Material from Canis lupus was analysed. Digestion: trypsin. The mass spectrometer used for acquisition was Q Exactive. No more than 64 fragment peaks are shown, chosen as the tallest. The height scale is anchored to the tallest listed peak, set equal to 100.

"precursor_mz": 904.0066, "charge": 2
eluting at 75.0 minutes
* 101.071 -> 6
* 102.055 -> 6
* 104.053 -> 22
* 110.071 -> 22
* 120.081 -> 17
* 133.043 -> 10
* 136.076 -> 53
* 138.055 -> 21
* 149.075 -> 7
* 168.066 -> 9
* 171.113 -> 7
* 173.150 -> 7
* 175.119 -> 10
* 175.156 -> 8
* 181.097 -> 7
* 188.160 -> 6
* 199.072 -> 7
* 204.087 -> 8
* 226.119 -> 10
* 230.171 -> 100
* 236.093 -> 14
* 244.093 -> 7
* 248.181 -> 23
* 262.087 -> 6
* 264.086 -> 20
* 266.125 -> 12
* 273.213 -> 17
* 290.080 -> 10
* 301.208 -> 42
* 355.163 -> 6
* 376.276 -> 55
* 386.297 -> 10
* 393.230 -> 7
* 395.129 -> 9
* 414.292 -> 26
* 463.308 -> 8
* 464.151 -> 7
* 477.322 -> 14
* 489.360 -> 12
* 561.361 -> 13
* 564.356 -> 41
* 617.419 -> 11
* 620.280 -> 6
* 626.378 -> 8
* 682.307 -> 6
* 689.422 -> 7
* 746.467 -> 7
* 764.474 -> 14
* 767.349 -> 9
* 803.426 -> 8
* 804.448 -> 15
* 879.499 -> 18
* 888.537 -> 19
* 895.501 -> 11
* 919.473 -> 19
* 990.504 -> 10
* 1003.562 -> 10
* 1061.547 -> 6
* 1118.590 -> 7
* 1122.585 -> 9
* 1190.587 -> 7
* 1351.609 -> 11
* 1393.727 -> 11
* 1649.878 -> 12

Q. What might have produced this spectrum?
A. (+229.16)-AIFQDDAAEQLK(+229.16) - 99%

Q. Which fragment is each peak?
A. 376.28 is y1 +K(+229.16), 489.36 is y2 +L, 617.42 is y3 +Q, 746.47 is y4 +E, 888.54 is y6 +AA, 1003.56 is y7 +D, 1118.59 is y8 +D, 1393.73 is y10 +FQ, 301.21 is b1 +(+229.16)-A, 414.29 is b2 +I, 561.36 is b3 +F, 689.42 is b4 +Q, 804.45 is b5 +D, 919.47 is b6 +D, 990.50 is b7 +A, 1061.55 is b8 +A, 1190.59 is b9 +E, 273.21 is a1, 386.30 is a2, 101.07 is imm Q, 102.06 is imm E, 120.08 is imm F, 230.17 is cleaved tag

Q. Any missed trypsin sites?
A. No site was missed.

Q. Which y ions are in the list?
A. y1, y2, y3, y4, y6, y7, y8 and y10.

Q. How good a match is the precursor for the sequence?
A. Calculation gives m/z 904.0037, hence an error of +3.2 ppm.